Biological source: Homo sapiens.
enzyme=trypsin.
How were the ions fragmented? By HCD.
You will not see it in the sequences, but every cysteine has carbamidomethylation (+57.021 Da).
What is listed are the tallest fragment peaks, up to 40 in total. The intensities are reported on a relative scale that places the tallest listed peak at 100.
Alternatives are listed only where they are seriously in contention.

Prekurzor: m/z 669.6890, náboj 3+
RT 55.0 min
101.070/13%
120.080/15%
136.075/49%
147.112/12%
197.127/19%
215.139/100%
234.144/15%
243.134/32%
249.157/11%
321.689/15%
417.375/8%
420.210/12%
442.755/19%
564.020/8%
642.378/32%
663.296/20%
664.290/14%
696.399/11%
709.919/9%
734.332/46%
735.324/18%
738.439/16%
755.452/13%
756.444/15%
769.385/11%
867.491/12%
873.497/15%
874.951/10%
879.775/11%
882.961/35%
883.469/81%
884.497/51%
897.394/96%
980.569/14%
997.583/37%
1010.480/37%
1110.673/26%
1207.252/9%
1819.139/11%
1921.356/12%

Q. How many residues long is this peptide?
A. Peptide length = 17 residues.

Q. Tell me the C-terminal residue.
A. K (lysine).

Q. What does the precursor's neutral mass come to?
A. In daltons, 2006.045, from (m/z − 1.00728) × 3.

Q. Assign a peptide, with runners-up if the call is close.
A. EIPRIFQILYANEGESK
Reliability: near certain, 99%

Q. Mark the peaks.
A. 101.070 [imm(Q)], 120.080 [imm(F)], 136.075 [imm(Y)], 147.112 [y1], 215.139 [a2], 234.144 [y2], 243.134 [b2], 420.210 [y4], 442.755 [b7^2+], 663.296 [y6], 734.332 [y7], 738.439 [b6-H2O], 755.452 [int(PRIFQI)], 756.444 [b6], 882.961 [y15^2+], 884.497 [b7], 897.394 [y8], 980.569 [b8-NH3], 997.583 [b8], 1010.480 [y9], 1110.673 [b9]

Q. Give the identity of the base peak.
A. m/z: 215.139 | Ion: a2 | Description: the first 2 residues (EI), charge 1+, minus CO

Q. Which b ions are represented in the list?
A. b2, b6, b7, b8 and b9.